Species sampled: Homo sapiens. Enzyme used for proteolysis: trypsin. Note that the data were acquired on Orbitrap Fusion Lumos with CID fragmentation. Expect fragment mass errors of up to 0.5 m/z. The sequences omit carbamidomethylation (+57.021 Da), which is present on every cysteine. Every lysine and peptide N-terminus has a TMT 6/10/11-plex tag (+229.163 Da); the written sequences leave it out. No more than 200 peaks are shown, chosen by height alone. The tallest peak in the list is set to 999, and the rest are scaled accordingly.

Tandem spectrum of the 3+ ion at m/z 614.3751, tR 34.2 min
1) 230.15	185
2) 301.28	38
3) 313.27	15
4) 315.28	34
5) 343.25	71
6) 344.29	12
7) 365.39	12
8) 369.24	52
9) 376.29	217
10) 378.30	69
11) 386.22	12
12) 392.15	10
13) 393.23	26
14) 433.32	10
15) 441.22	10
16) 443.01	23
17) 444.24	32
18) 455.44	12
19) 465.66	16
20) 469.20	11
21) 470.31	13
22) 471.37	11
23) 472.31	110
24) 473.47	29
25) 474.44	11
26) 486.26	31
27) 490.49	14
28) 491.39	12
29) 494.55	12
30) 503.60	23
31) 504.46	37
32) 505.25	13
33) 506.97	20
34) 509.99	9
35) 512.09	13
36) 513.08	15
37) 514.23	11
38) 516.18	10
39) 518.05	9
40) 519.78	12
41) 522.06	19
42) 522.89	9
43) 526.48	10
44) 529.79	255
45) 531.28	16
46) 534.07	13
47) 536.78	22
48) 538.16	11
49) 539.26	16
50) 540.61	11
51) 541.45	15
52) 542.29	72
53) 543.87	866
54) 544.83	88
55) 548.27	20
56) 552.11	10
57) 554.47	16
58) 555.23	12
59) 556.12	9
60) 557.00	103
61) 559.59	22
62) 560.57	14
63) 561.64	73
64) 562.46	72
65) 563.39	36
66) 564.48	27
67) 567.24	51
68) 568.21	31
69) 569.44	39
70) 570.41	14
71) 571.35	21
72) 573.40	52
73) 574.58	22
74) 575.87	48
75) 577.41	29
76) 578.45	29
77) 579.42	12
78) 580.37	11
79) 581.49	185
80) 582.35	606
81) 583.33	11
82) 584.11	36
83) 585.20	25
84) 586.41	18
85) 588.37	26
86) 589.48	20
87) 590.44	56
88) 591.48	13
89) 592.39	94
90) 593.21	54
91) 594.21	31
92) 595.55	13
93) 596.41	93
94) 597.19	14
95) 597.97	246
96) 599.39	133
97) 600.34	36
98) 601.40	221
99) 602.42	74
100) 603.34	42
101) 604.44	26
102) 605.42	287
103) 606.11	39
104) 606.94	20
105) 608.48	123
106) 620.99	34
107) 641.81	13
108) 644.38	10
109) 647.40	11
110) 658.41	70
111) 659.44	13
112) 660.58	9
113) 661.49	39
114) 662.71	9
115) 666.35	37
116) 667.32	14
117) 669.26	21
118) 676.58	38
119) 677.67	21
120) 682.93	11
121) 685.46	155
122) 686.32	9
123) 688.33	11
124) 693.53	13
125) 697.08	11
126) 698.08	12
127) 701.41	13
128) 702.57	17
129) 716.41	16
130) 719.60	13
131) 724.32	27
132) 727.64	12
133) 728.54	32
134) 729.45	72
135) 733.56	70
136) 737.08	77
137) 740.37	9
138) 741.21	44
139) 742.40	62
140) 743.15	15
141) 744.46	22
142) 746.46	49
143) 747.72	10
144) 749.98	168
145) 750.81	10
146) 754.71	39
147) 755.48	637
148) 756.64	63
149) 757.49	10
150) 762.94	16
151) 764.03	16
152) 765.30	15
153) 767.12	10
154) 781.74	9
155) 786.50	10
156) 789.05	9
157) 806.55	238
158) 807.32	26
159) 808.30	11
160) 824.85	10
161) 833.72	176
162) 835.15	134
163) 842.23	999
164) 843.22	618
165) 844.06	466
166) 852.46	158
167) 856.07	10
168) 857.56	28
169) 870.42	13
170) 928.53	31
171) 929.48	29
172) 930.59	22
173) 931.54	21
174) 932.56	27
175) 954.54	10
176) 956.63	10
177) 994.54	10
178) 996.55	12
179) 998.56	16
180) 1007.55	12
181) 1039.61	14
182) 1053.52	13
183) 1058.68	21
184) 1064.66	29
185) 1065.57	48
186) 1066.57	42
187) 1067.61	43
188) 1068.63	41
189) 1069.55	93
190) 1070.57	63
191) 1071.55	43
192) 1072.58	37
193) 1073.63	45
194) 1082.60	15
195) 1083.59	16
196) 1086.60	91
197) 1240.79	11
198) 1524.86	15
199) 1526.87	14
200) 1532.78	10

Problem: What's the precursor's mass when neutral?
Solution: Applying (m/z − 1.00728) × 3 yields 1840.103 Da.

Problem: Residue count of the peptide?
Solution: It has 10 residues.

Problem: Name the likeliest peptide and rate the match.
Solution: LEEQKPGPQK
Estimated probability: 0.99

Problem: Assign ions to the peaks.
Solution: 376.29 -> y1+ +K, 504.46 -> y2+ +Q, 658.41 -> y4+ +GP, 755.48 -> y5+ +P, 378.30 -> y5++, 557.00 -> y6++ +K, 685.46 -> y8++ +EQ, 749.98 -> y9++ +E, 343.25 -> b1+ +L, 472.31 -> b2+ +E, 729.45 -> b4+ +EQ, 1086.60 -> b5+ +K, 543.87 -> b5++, 592.39 -> b6++ +P, 733.56 -> b9++ +GPQ, 315.28 -> a1+, 573.40 -> a3+, 601.40 -> y3+ or b3+, 608.48 -> precursor-H2O+++, 473.47 -> b2+ iso1, 659.44 -> y4+ iso1, 756.64 -> y5+ iso1

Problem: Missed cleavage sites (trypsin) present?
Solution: None present.

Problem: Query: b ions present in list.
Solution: b1, b2, b4, b5, b6 and b9.

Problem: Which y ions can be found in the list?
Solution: y1, y2, y4, y5, y6, y8 and y9.

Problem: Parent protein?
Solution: Rap1 GTPase-activating protein 2 (RAP1GAP2, Q684P5), residues 71 to 80.